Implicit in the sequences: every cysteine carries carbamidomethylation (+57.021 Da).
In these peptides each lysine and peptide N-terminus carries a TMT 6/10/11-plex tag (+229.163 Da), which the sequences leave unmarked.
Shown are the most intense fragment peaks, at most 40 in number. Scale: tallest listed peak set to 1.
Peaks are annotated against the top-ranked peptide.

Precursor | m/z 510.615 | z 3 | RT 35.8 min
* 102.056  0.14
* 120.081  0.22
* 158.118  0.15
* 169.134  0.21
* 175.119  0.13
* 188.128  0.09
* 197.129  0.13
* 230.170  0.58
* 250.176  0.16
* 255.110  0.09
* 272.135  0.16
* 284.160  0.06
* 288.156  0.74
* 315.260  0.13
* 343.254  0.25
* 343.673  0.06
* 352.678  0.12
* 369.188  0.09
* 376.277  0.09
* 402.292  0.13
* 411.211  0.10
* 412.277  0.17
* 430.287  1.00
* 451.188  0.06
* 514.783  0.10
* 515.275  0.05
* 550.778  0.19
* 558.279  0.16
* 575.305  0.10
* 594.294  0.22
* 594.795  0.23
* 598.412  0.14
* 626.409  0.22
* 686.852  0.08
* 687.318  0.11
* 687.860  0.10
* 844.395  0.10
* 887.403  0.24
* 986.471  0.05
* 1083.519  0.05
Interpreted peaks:
175.119,y1
272.135,y2
575.305,y4
288.156,y4²⁺
352.678,y5²⁺
550.778,y9²⁺
594.294,y10²⁺
343.254,b1
430.287,b2
626.409,b4
255.110,y2-NH3
411.211,y3-NH3
558.279,y4-NH3
687.318,y5-NH3
343.673,y5-H2O²⁺
887.403,y7-NH3
986.471,y8-NH3
1083.519,y9-NH3
412.277,b2-H2O
315.260,a1
402.292,a2
598.412,a4
169.134,int. PV-CO
197.129,int. PV
284.160,int. SPV
102.056,Imm-E
120.081,Imm-F
230.170,tag ion
594.795,y10²⁺ 13C
Peptide: LSPVAEEFRD(-18.01)R
Reliability: very likely
Could also be: n/a
Modifications: dehydration on D10
Calculated mass: 1528.8201 Da
Cleavages seen: 7 of 10
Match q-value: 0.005
Neutral mass: 1528.823 Da
Stretches of unproven order: P3-V4, A5-E6, F8-R9

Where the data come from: Sample species: Mus musculus. Recorded for this sample: strain: C57BL/6 background; material: tibialis anterior muscle; health: mixed: healthy and Duchenne muscular dystrophy models; time: 80 weeks of age; multiplexed genotypes: wild type, mdx, mdx52 (3 mice each); fraction: IEF fraction 60. Digestion: trypsin. Acquisition: HCD on Q Exactive.